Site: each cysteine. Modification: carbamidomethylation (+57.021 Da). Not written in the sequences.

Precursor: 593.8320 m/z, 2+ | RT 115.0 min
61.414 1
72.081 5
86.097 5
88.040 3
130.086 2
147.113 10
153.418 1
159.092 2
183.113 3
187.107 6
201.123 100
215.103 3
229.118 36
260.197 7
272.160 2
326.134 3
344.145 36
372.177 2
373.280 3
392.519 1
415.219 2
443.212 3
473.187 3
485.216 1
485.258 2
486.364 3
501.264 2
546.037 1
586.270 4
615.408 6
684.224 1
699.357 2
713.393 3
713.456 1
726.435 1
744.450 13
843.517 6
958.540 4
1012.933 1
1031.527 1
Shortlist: {"DLDVEELIIK": 0.99}
Mods: none; Cleavages seen: 8 of 9; Taxon: Cryptococcus neoformans; Observed mass: 1185.649 Da; Residues whose order the peaks leave open: D1-L2
Peak identities: 147.113 is y1, 260.197 is y2, 373.280 is y3, 486.364 is y4, 615.408 is y5, 744.450 is y6, 843.517 is y7, 958.540 is y8, 229.118 is b2, 344.145 is b3, 443.212 is b4, 130.086 is y1-NH3, 726.435 is y6-H2O, 326.134 is b3-H2O, 88.040 is a1, 201.123 is a2, 415.219 is a4, 187.107 is int. DV-CO, 215.103 is int. DV, 372.177 is int. EEL, 473.187 is int. DVEE, 485.258 is int. EELI, 72.081 is Imm-V, 86.097 is Imm-L/I

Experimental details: The sample derives from Cryptococcus neoformans VNI. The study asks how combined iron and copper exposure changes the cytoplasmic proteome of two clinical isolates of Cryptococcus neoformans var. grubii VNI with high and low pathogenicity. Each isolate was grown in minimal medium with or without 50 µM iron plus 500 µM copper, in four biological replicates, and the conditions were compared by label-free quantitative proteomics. The sample: strain: clinical isolate 2807 (VNI); material: cytoplasmic protein extract of yeast cells; medium: minimal medium. Digested with trypsin. Which instrument? Q Exactive HF.